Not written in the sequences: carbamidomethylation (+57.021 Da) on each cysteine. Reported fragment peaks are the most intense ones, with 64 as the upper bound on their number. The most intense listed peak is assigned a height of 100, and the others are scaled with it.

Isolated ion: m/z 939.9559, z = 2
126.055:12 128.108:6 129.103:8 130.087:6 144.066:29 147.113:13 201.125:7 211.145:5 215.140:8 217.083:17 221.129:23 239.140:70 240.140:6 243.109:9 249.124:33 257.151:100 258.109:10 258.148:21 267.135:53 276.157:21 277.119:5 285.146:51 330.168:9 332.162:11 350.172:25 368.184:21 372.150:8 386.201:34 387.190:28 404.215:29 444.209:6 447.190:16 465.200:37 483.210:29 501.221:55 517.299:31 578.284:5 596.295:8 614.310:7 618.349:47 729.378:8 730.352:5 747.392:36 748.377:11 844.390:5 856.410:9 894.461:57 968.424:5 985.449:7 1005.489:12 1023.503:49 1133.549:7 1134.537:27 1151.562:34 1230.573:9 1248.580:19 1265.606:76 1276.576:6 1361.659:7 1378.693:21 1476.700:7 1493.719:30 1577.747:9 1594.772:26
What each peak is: {"147.11": "y(1)", "276.16": "y(2)", "404.22": "y(3)", "517.30": "y(4)", "618.35": "y(5)", "747.39": "y(6)", "894.46": "y(7)", "1023.50": "y(8)", "1151.56": "y(9)", "1265.61": "y(10)", "1378.69": "y(11)", "1493.72": "y(12)", "1594.77": "y(13)", "285.15": "b(2)", "501.22": "b(4)", "614.31": "b(5)", "856.41": "b(7)", "985.45": "b(8)", "129.10": "y(1)-H2O", "130.09": "y(1)-NH3", "258.15": "y(2)-H2O", "386.20": "y(3)-H2O", "387.19": "y(3)-NH3", "729.38": "y(6)-H2O", "1005.49": "y(8)-H2O", "1133.55": "y(9)-H2O", "1134.54": "y(9)-NH3", "1248.58": "y(10)-NH3", "1361.66": "y(11)-NH3", "1476.70": "y(12)-NH3", "1577.75": "y(13)-NH3", "267.14": "b(2)-H2O", "368.18": "b(3)-H2O", "483.21": "b(4)-H2O", "596.30": "b(5)-H2O", "968.42": "b(8)-NH3", "144.07": "a(1)", "257.15": "a(2)", "215.14": "int. LT", "217.08": "int. TD", "243.11": "int. NQ", "249.12": "int. EF-CO", "258.11": "int. QE", "277.12": "int. EF", "330.17": "int. LTD", "372.15": "int. NQE", "444.21": "int. TDLN"}
Best candidate: (ac)-ELTDLNQEFETLQEK
P(correct): 0.70
Alternatives: n/a

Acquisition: organism=Homo sapiens. Recorded for this sample: material: integrin adhesion complexes from keratinocytes; time: 72 h culture; extract: DTBP-crosslinked integrin adhesion complex isolation, in-gel trypsin digestion. Proteins were cut into peptides with trypsin. Recorded on Q Exactive HF.